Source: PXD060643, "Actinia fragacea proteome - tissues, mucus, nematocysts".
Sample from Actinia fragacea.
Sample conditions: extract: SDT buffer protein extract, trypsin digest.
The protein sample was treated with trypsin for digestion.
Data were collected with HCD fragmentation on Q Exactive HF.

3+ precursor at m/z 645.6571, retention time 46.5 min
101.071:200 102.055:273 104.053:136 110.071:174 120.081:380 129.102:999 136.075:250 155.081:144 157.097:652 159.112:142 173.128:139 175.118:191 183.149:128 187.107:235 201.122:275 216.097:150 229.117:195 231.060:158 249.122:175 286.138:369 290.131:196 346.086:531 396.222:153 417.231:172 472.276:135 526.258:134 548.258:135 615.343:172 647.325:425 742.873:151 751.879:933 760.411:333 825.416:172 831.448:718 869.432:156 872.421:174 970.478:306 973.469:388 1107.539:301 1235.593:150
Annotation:
101.071	imm(Q)
102.055	imm(E)
110.071	imm(H)
120.081	imm(F)
129.102	a2
136.075	imm(Y)
155.081	int. PG
157.097	b2
175.118	y1
201.122	int. VE-CO
229.117	int. VE
286.138	b3
396.222	int. PGIQ
526.258	y4
742.873	y13-H2O(2+)
751.879	y13(2+)
825.416	y14(2+)
869.432	y7
970.478	y8
1107.539	y9
1235.593	y10
Possible identities:
#1 GVEFPGIQHTTEIYTSR (confident, 99%)
Mods: none
Molecular formula: C86H131N23O28
Precursor mass error: -2.0 ppm
Intensity explained: 59%
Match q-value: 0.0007
Order not fixed by the main ion series: G1-V2, P5-I7, T11-I13, Y14-S16